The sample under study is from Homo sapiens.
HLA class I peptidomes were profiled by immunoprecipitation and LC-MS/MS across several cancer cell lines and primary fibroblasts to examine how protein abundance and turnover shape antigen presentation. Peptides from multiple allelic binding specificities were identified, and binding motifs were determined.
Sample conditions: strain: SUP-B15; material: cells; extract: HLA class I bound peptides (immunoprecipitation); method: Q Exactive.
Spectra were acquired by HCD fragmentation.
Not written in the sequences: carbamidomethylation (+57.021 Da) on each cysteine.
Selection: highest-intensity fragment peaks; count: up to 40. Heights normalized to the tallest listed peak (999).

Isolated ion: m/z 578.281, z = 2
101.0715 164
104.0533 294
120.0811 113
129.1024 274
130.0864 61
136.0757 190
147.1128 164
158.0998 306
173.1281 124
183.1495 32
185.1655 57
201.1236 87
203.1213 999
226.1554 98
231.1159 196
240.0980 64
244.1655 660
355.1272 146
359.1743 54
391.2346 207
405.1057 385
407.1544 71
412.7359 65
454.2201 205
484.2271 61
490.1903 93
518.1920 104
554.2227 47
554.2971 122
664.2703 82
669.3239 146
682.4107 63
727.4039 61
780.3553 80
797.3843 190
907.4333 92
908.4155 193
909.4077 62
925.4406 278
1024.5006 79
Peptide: MVQQDYFPK [almost certain]
Molecular formula: C53H78N12O15S; Protein match: Ran GTPase-activating protein 1 (RANGAP1, P46060); Location: 545-553; Neutral mass: 1154.547 Da; Residues whose order the peaks leave open: none
What each peak is: {"Imm-Q": 101.07, "Imm-M": 104.05, "Imm-F": 120.08, "y1-H2O": 129.10, "y1-NH3": 130.09, "Imm-Y": 136.08, "y1": 147.11, "a2": 203.12, "y2-H2O": 226.16, "b2": 231.12, "y2": 244.17, "b3": 359.17, "y3": 391.23, "QDY internal": 407.15, "y7-H2O²⁺": 454.22, "QDYF internal": 554.22, "y4": 554.30, "y5": 669.32, "y6-NH3": 780.36, "y6": 797.38, "y7-H2O": 907.43, "y7-NH3": 908.42, "y7": 925.44, "y8": 1024.50}